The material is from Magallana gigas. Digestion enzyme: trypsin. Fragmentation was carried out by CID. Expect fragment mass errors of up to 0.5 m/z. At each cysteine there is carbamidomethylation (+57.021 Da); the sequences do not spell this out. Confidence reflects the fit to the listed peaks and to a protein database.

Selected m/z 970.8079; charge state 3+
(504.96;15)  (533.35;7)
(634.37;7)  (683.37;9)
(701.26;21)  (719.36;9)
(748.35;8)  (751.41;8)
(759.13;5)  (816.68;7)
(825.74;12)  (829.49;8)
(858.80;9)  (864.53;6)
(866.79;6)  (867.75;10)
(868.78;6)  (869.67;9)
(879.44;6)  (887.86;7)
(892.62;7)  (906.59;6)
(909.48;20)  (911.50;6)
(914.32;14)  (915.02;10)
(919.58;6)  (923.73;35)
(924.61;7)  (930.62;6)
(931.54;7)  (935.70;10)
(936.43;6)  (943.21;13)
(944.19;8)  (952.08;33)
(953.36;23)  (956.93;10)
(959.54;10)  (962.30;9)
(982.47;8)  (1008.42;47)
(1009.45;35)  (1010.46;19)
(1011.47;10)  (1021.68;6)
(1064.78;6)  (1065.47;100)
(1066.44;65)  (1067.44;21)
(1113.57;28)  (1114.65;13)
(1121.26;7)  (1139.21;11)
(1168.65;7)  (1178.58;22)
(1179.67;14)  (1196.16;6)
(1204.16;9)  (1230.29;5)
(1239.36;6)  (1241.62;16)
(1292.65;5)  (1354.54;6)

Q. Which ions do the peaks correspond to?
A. 504.96 y8^2+ or y4, 533.35 y9^2+, 634.37 y5, 748.35 y6, 911.50 y7, 923.73 b17^2+, 936.43 y15^2+, 943.21 b18-H2O^2+, 952.08 b18^2+, 982.47 b10, 1008.42 y8, 1009.45 y8 isotope, 1065.47 y9, 1066.44 y9 isotope, 1139.21 b21^2+, 1168.65 b12, 1178.58 y10, 1179.67 y10 isotope, 1239.36 b23^2+

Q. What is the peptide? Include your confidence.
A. SKAPVSVAELGEQYCLLGPYNEACVR
Assignment confidence: very high

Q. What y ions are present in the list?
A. y5, y6, y7, y8, y9, y10 and y15.

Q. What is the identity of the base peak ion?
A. At m/z 1065.47 the ion is y9, which denotes the last 9 residues (GPYNEACVR), charge 1+.

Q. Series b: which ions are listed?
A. b10, b12, b17, b18, b21 and b23.